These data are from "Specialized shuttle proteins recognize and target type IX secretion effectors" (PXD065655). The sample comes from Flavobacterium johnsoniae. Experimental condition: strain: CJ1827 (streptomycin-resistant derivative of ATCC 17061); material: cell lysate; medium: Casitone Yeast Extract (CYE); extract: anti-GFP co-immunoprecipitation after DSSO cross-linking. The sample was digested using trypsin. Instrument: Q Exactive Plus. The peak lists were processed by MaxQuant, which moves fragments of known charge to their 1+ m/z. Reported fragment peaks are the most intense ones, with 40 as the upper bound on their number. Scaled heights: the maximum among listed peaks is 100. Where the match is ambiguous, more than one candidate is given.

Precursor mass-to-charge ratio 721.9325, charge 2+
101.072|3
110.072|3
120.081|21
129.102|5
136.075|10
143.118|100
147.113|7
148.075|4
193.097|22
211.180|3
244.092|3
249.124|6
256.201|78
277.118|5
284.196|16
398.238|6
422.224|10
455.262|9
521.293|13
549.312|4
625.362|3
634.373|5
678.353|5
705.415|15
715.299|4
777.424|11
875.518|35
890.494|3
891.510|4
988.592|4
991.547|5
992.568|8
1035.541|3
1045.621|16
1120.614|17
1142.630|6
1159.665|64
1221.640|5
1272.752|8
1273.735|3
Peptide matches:
1. (+57.02)-ILNGLGIAIVSTSK, 0.80
Assigned peaks:
129.102 y1-H2O
143.118 a1
147.113 y1
256.201 a2
284.196 b2
398.238 b3
422.224 y4
455.262 b4
521.293 y5
625.362 b6
634.373 y6
705.415 y7
875.518 y9
988.592 y10
1045.621 y11
1142.630 y12-NH3
1159.665 y12
1272.752 y13